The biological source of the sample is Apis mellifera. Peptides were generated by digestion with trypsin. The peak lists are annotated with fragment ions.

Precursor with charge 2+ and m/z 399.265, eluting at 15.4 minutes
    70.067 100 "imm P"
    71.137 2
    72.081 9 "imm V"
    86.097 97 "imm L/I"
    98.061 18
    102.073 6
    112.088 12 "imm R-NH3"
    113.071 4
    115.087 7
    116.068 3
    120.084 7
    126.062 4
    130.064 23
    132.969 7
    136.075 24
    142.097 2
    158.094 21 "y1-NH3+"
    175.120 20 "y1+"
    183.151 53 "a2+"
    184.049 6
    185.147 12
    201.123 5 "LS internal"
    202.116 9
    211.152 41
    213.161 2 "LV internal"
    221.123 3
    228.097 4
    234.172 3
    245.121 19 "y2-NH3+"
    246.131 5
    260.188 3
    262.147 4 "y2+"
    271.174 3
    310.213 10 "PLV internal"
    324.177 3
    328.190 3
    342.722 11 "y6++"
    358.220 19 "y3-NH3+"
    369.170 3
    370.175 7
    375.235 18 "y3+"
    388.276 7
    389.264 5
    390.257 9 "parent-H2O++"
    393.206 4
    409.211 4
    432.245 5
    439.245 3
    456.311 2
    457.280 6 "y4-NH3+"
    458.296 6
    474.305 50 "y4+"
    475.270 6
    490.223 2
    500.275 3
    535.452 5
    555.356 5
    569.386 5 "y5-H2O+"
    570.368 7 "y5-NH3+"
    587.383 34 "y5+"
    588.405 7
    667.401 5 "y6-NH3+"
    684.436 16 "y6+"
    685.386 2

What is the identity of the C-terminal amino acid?
R = arginine.

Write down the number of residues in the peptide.
Its length is 7 residues.

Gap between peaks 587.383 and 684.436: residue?
The match is proline (P): gap 97.053, residue mass 97.053.

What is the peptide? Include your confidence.
IPLVLSR, 99%